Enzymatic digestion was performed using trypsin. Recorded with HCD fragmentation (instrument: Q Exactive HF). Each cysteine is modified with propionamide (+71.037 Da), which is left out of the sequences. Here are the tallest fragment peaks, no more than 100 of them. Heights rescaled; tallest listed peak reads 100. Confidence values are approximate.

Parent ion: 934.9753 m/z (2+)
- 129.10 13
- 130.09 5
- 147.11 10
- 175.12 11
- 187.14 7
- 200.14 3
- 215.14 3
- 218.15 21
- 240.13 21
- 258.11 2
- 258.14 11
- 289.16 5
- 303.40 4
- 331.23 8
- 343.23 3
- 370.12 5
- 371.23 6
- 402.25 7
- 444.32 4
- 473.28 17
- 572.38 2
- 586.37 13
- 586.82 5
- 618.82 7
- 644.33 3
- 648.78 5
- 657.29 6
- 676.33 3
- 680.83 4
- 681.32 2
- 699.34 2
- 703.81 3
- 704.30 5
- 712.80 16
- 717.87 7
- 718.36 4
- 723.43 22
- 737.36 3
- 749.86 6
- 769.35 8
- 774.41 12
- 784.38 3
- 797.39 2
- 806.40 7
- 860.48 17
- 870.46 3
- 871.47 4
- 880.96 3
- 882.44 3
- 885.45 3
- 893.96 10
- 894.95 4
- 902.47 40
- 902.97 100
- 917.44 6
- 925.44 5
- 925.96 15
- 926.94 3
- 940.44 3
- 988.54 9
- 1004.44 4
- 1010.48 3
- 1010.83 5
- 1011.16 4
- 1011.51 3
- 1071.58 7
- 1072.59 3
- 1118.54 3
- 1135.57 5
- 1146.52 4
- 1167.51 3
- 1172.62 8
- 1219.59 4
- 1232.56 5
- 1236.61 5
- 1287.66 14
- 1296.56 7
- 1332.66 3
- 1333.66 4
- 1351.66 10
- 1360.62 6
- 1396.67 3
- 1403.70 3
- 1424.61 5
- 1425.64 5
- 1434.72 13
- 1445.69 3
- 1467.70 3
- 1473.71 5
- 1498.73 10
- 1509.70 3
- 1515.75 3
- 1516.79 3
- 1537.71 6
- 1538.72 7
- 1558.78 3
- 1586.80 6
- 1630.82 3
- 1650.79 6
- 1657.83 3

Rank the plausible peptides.
* ASVLFDTM(+15.99)QHHLALNR [99%]

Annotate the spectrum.
prec-64^2: 902.97
y6: 723.43
b3-18: 240.13
y4: 473.28
y7: 860.48
prec-18^2: 925.96
y11-64: 1287.66
y12-64: 1434.72
y5: 586.37
y13-64^2: 774.41
y1: 175.12
b3: 258.14
y11: 1351.66
y12: 1498.73
y8: 988.54
y10-64: 1172.62
y13^2: 806.40
y10^2: 618.82
y9-64: 1071.58
y3: 402.25
y12-64^2: 717.87
b4: 371.23
y12^2: 749.86
y2: 289.16
y10-64^2: 586.82
y9: 1135.57
b12-64 iso1: 1333.66
y10-17: 1219.59
b10: 1146.52
b12: 1396.67
a4: 343.23
b13-64: 1403.70
b14-64: 1516.79
y11-64^2: 644.33
b12-64: 1332.66
b13: 1467.70
y11^2: 676.33
y9-17: 1118.54
y13-18^2: 797.39